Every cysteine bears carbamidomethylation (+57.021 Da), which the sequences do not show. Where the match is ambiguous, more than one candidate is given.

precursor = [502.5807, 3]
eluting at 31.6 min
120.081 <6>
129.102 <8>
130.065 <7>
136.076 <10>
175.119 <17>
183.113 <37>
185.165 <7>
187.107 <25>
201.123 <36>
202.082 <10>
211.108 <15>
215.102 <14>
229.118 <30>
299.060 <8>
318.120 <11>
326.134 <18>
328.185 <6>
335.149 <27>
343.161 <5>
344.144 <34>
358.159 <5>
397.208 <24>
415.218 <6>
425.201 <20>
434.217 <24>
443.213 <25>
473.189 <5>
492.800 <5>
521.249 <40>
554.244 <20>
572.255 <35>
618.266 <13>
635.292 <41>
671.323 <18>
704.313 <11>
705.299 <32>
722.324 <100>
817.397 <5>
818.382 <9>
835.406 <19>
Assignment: EVDVEVISNSVCR - 0.99
Modifications: only the fixed ones
Chemical formula: C61H104N18O24S
Theoretical neutral mass: 1504.7192 Da
Mass error: +0.7 ppm
Share of listed intensity explained: 84%
Bond coverage: 11 of 12
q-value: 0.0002
Identified fragments: 175.119 [y1]; 187.107 [SV internal]; 201.123 [a2]; 202.082 [SN internal]; 211.108 [b2-H2O]; 215.102 [VD internal]; 229.118 [b2]; 318.120 [y2-NH3]; 326.134 [b3-H2O]; 328.185 [VEV internal]; 335.149 [y2]; 344.144 [b3]; 415.218 [a4]; 425.201 [b4-H2O]; 434.217 [y3]; 443.213 [b4]; 521.249 [y4]; 554.244 [b5-H2O]; 572.255 [b5]; 618.266 [y5-NH3]; 635.292 [y5]; 671.323 [b6]; 704.313 [y6-H2O]; 705.299 [y6-NH3]; 722.324 [y6]; 817.397 [y7-H2O]; 818.382 [y7-NH3]; 835.406 [y7]

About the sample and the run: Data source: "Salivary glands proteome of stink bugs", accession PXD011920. Recorded for this sample: material: salivary glands (mature females); extract: soluble protein, trypsin digest. The sample was digested using trypsin. The mass spectrometer was Q Exactive Plus.